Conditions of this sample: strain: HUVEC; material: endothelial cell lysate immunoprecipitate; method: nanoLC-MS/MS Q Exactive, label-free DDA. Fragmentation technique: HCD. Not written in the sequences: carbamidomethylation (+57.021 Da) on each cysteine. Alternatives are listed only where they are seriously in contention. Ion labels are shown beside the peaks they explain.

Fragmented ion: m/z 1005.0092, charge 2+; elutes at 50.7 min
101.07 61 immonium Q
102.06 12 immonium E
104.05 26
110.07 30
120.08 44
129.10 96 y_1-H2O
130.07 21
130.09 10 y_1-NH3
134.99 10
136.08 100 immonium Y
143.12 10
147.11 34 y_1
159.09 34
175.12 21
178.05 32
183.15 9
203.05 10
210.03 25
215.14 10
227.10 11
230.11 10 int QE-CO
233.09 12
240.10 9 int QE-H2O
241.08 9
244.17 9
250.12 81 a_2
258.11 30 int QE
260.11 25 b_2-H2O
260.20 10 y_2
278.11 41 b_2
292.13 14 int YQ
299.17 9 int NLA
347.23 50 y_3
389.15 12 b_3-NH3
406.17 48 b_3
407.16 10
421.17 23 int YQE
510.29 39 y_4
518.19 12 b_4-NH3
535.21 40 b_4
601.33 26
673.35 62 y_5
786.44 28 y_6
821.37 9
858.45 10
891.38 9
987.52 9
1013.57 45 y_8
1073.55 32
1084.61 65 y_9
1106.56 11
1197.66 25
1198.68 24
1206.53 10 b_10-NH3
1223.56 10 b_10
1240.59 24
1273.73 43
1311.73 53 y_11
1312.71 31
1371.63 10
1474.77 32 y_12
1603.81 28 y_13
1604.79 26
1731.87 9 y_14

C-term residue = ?
K, that is, lysine.

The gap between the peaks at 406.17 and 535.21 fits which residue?
The two peaks differ by 129.04; this matches glutamate (E), residue mass 129.04.

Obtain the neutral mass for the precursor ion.
It is 2008.004 Da, since (m/z − 1.00728) × 2 gives that value.

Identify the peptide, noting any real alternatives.
NYQEYNLANIIYYSLK
Match confidence: 99%

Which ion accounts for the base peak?
The annotation at m/z 136.08 is immonium Y, which stands for the immonium ion of tyrosine.